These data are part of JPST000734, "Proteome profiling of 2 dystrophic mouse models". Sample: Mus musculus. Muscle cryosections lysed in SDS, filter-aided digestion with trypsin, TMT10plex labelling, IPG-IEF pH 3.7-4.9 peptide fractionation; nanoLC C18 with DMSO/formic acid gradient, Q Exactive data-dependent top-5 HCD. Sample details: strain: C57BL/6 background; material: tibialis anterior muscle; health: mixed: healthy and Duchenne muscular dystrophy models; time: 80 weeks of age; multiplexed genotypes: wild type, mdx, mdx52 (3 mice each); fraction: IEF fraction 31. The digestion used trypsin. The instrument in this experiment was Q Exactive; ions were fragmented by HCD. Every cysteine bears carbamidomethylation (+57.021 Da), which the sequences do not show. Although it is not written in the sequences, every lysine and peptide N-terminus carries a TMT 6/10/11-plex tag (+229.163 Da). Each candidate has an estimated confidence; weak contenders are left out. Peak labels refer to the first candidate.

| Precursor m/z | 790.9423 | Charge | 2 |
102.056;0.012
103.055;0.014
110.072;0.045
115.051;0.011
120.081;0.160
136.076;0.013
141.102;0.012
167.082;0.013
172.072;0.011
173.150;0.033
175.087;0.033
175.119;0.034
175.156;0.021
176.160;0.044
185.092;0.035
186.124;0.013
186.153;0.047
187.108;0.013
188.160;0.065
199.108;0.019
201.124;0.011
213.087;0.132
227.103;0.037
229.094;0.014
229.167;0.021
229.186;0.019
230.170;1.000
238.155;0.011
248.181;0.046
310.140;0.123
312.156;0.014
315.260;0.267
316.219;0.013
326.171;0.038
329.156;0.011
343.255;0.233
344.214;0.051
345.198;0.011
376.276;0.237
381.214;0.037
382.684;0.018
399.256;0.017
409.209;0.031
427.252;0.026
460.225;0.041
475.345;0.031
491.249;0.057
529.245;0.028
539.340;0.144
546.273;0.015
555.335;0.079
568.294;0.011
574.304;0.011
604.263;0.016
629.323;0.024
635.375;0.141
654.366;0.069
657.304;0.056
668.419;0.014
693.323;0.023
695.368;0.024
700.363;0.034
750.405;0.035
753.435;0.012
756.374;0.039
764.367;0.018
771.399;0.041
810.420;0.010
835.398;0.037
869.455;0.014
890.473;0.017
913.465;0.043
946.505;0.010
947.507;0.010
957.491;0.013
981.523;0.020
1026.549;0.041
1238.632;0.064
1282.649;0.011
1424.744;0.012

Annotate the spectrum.
136.076 (immonium Y), 230.170 (tag ion), 315.260 (a1+), 326.171 (internal-PDI), 343.255 (b1+), 376.276 (y1+), 475.345 (y2+), 555.335 (b3+), 604.263 (internal-PDIYD), 635.375 (y3+), 668.419 (b4+), 750.405 (y4+), 913.465 (y5+), 946.505 (b6+), 947.507 (b6+ iso1), 1026.549 (y6+), 1238.632 (y8+)

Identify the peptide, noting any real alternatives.
IPDIYDCVK - very high

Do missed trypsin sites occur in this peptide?
Count: 0.

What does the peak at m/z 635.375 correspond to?
The annotation at m/z 635.375 is y3+, which stands for the last 3 residues (CVK), charge 1+.

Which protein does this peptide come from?
Inositol hexakisphosphate and diphosphoinositol-pentakisphosphate kinase 1 (Ppip5k1, A2ARP1), residues 735 to 743.

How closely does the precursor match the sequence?
The m/z calculates to 790.9416, so the error is +0.9 ppm.